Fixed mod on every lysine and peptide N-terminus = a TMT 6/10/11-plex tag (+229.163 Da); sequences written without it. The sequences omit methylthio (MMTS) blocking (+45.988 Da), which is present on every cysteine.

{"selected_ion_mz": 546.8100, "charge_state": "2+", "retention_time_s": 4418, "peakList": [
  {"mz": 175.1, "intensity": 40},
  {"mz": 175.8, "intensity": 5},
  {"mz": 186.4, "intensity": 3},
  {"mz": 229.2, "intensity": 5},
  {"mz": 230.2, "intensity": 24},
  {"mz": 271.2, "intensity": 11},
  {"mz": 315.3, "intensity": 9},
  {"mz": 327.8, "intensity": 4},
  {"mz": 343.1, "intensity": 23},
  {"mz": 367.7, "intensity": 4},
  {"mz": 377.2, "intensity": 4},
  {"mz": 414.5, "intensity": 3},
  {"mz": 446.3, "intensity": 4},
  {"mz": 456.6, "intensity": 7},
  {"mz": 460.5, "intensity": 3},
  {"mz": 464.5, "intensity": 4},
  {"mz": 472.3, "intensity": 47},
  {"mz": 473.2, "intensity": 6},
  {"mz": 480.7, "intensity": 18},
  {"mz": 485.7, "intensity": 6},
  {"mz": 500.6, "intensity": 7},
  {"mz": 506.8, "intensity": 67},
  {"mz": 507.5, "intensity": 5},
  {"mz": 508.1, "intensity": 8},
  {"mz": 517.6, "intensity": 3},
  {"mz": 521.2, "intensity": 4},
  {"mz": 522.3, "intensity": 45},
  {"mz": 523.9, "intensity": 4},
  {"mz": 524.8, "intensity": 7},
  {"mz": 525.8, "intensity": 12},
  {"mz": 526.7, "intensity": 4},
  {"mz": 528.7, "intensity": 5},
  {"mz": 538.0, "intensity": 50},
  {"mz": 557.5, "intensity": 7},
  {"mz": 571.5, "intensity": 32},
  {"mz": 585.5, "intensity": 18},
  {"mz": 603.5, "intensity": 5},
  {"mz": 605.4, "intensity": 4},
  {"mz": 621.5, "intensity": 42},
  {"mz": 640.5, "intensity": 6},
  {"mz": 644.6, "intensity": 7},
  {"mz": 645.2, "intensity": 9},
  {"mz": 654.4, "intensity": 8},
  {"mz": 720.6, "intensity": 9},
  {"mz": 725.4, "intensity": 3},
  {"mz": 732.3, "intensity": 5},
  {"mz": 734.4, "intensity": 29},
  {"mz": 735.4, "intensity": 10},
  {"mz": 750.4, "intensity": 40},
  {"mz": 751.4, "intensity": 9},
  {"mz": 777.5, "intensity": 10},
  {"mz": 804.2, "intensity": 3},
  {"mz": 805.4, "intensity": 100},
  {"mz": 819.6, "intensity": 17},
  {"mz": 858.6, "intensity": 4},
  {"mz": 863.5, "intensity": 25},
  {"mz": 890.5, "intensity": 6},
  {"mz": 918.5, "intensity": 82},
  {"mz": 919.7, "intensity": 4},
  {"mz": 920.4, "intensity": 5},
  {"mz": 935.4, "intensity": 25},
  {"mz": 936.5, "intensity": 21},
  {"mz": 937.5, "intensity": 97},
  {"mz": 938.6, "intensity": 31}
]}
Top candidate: LEICALR (0.80); or LELCALR (0.15)
Fragment annotation (top candidate):
b(5) 805.4
b(6) 918.5
parent-H2O++ 538.0
b(2) 472.3
y(5) 621.5
y(6) 750.4
y(1) 175.1
b(4) 734.4
b(1) 343.1
b(3) 585.5
y(2)-NH3 271.2
b(4) M+1 735.4
y(6) M+1 751.4
a(1) 315.3
y(4) 508.1
a(3) 557.5
b(2) M+1 473.2
a(6) 890.5
b(6) M+1 919.7

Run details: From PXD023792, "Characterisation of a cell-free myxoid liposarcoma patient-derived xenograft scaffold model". The sample was obtained from Homo sapiens. Sample conditions: material: decellularised tumour scaffold; clinical group: myxoid liposarcoma. The proteins had been digested by trypsin. The spectra come from Orbitrap Fusion, and fragmentation was by CID. Expect fragment mass errors of up to 0.5 m/z.